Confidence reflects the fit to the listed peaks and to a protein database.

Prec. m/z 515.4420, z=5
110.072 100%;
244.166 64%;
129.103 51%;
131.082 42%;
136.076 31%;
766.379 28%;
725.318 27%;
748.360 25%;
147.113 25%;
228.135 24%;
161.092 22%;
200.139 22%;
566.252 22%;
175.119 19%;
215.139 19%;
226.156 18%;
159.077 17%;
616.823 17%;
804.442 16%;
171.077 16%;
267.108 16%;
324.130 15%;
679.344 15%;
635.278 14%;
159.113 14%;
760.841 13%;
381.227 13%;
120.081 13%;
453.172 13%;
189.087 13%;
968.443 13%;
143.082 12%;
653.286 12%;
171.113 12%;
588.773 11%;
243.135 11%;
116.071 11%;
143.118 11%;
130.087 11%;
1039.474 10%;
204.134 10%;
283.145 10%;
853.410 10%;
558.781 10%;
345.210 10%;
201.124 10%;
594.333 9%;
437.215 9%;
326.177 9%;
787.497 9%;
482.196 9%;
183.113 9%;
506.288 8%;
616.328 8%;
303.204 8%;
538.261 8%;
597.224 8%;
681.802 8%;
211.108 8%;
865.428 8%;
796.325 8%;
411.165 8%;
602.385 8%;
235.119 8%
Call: LGEHELSVTSASGEHADSGDNVHPK
Match confidence: 99%
Not ruled out: none
PTMs: none
Molecular formula: C106H165N33O42
Theoretical neutral mass: 2572.1790 Da
Precursor mass error: -2.1 ppm
Intensity explained: 70%
Cleavages seen: 18 of 24
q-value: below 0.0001
Protein: RNA-binding protein Vip1 (NCU05488, Q7S6V1)
Position in protein: 63-87
Taxon: Neurospora crassa
Observed mass: 2572.174 Da
Order not fixed by the main ion series: L1-G2, E3-H4, T9-S10, S18-D20, N21-V22
Annotated peaks: y1 (147.113), y2 (244.166), y3 (381.227), y5 (594.333), y8 (853.410), y9 (968.443), y10 (1039.474), y11++ (588.773), y12++ (653.286), y13++ (681.802), y14++ (725.318), y15++ (760.841), b2 (171.113), b4 (437.215), b5 (566.252), b6 (679.344), b7 (766.379), b8 (865.428), y1-H2O (129.103), y1-NH3 (130.087), y2-H2O (226.156), b7-H2O (748.360), a2 (143.118), a5 (538.261), int(SA-CO) (131.082), int(SA) (159.077), int(TS-CO) (161.092), int(TS-H2O) (171.077), int(LS-H2O) (183.113), int(TS) (189.087), int(LS) (201.124), int(EL-CO) (215.139), int(HP) (235.119), int(EL) (243.135), int(EH) (267.108), int(GEH) (324.130), int(SGEH) (411.165), int(GEHE) (453.172), imm H (110.072)

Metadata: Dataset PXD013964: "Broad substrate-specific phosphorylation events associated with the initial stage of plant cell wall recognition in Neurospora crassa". The sample comes from Neurospora crassa. Sample details: strain: FGSC 2489; genotype: wild type; medium: Vogel's salts, pre-grown on 2% sucrose; treatment: D-galacturonic acid + L-rhamnose; dose: 1 mM each; time: 2 minute. The digesting enzyme was trypsin. What were the spectra measured on? Q Exactive.